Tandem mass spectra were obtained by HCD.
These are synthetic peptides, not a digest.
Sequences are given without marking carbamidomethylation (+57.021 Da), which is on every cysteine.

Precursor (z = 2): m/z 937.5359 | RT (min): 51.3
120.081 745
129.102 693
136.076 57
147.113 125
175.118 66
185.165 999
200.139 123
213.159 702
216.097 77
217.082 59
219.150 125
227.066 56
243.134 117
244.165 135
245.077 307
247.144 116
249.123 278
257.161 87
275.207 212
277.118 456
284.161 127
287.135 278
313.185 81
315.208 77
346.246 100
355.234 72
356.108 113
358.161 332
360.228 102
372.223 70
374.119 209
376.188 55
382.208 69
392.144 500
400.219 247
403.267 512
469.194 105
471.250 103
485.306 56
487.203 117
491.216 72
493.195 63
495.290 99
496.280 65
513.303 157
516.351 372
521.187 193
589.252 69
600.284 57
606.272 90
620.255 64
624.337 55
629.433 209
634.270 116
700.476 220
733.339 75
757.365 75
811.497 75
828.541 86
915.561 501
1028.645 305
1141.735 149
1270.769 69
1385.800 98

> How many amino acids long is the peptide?
Peptide length = 17 residues.

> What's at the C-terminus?
That is lysine (K).

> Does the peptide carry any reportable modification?
Modifications to report: none.

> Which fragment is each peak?
147.11 y1 +K; 275.21 y2 +K; 346.25 y3 +A; 403.27 y4 +G; 516.35 y5 +L; 629.43 y6 +L; 700.48 y7 +A; 828.54 y8 +Q; 915.56 y9 +S; 1028.65 y10 +L; 1141.74 y11 +L; 1270.77 y12 +E; 1385.80 y13 +D; 213.16 b2 +IV; 360.23 b3 +F; 733.34 b6 +EDE; 129.10 y1-H2O; 811.50 y8-NH3; 185.17 a2; 200.14 internal-AK; 216.10 internal-SQ; 217.08 internal-ED-CO; 219.15 internal-VF-CO; 227.07 internal-ED-H2O; 243.13 internal-EL; 245.08 internal-ED; 247.14 internal-VF; 249.12 internal-FE-CO; 257.16 internal-GAK; 277.12 internal-FE; 287.14 internal-SQA; 313.19 internal-QAL; 355.23 internal-ALLG; 356.11 internal-EDE-H2O; 358.16 internal-DEL; 374.12 internal-EDE; 376.19 internal-VFE; 392.14 internal-FED; 400.22 internal-LSQA; 487.20 internal-EDEL; 491.22 internal-VFED; 521.19 internal-FEDE; 120.08 imm F

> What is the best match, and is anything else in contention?
#1 IVFEDELLSQALLGAKK 99%

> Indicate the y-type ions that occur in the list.
y1, y2, y3, y4, y5, y6, y7, y8, y9, y10, y11, y12 and y13.

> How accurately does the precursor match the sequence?
Using the theoretical m/z of 937.5353, one obtains an error of +0.6 ppm.

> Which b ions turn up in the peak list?
b2, b3 and b6.